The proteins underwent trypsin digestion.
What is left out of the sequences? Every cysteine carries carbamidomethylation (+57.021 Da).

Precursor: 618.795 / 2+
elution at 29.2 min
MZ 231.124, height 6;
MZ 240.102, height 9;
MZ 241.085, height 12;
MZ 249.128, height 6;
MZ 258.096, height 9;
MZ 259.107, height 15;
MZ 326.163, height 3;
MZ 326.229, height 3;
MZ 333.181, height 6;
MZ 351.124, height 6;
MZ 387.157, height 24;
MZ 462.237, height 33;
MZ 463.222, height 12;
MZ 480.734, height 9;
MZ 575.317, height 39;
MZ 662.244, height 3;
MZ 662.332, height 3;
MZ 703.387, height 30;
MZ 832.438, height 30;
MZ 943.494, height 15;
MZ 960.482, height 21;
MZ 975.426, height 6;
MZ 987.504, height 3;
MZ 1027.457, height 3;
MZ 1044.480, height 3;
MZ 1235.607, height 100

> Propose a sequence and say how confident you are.
1. EFQEQLESAR 0.99

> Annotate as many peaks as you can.
333.18	y(3)
462.24	y(4)
575.32	y(5)
703.39	y(6)
832.44	y(7)
960.48	y(8)
480.73	y(8)^2
259.11	b(2)-H2O
387.16	b(3)-H2O
1044.48	b(9)-H2O
249.13	a(2)